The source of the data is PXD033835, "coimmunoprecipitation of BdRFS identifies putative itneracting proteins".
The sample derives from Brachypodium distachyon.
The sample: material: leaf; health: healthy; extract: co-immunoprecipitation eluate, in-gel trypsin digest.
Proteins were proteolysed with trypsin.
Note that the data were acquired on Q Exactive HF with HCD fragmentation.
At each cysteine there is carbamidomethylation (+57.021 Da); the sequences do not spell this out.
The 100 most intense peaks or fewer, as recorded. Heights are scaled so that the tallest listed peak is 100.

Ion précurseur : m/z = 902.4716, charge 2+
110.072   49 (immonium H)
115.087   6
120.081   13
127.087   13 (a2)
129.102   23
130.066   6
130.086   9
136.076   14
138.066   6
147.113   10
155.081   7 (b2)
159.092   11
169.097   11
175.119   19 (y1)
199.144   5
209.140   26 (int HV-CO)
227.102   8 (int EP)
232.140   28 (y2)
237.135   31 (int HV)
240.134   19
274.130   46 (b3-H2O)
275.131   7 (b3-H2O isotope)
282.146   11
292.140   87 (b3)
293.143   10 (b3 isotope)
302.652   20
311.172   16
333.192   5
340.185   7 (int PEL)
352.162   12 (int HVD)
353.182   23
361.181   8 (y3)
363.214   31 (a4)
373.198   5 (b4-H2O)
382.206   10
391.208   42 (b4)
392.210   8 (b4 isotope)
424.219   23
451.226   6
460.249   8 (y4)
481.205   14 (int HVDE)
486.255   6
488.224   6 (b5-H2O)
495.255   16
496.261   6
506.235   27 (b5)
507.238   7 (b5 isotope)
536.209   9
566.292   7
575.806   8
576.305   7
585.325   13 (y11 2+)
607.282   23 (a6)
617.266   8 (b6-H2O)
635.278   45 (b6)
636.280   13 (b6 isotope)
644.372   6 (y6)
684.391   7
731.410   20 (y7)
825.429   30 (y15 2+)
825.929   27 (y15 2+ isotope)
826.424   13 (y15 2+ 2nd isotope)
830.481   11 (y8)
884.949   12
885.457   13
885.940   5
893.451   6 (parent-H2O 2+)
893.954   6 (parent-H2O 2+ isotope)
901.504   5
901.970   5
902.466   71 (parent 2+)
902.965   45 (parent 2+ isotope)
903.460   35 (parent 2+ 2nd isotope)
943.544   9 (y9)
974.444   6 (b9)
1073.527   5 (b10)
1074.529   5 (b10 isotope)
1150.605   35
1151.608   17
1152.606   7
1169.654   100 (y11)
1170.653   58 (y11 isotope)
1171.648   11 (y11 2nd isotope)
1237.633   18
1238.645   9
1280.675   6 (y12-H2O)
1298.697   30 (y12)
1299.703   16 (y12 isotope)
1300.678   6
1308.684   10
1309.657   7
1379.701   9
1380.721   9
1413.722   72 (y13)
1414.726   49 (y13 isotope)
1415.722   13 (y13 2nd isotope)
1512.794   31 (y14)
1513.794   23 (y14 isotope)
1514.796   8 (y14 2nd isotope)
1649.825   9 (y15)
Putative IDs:
1) GPHVDEPELVSALVEGR [99%]
PTMs: none | Chemical formula: C78H126N22O27 | Monoisotopic mass: 1802.9163 Da | Matched intensity: 74% | Backbone bonds with an ion: 13 of 16 | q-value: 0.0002 | Source protein: Uncharacterized protein (LOC100831724, A0A0Q3IBX7) | Measured neutral mass: 1802.929 Da